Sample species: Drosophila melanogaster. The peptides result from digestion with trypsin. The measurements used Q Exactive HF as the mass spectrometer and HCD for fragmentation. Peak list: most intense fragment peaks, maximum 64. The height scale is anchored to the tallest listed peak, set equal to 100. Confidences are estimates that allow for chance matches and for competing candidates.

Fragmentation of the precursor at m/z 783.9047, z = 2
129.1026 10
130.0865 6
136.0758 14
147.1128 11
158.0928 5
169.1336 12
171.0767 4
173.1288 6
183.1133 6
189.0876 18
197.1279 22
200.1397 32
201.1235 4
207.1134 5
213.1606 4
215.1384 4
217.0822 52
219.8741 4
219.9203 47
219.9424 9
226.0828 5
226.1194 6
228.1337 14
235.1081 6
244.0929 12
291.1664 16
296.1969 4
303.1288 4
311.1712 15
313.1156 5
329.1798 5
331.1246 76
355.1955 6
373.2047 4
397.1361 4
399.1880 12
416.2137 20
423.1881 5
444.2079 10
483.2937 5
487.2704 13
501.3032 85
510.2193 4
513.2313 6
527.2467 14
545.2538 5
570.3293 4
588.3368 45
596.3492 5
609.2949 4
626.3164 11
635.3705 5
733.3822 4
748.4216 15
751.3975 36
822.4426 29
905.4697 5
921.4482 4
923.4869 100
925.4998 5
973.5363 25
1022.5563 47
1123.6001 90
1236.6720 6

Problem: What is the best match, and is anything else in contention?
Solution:
1. SENITVTAYSPLGSK, probability 99%

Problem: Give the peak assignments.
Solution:
129.1026: y1-H2O+
130.0865: y1-NH3+
136.0758: imm. Y
147.1128: y1+
173.1288: TV-CO internal
183.1133: TV-H2O internal
189.0876: a2+
197.1279: IT-H2O internal
200.1397: NI-CO internal
201.1235: TV internal
207.1134: AY-CO internal
215.1384: IT internal
217.0822: b2+
226.0828: EN-H2O internal
228.1337: NI internal
235.1081: AY internal
244.0929: EN internal
291.1664: y3+
303.1288: a3+
311.1712: NIT-H2O internal
313.1156: b3-H2O+
329.1798: NIT internal
331.1246: b3+
355.1955: SPLG internal
416.2137: a4+
423.1881: TAYS internal
444.2079: b4+
483.2937: y5-H2O+
501.3032: y5+
527.2467: b5-H2O+
545.2538: b5+
570.3293: y6-H2O+
588.3368: y6+
626.3164: b6-H2O+
733.3822: y7-H2O+
751.3975: y7+
822.4426: y8+
905.4697: y9-H2O+
923.4869: y9+
1022.5563: y10+
1123.6001: y11+
1236.6720: y12+

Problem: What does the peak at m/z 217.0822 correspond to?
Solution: Ion b2+ is the peak at m/z 217.0822: the first 2 residues (SE), charge 1+.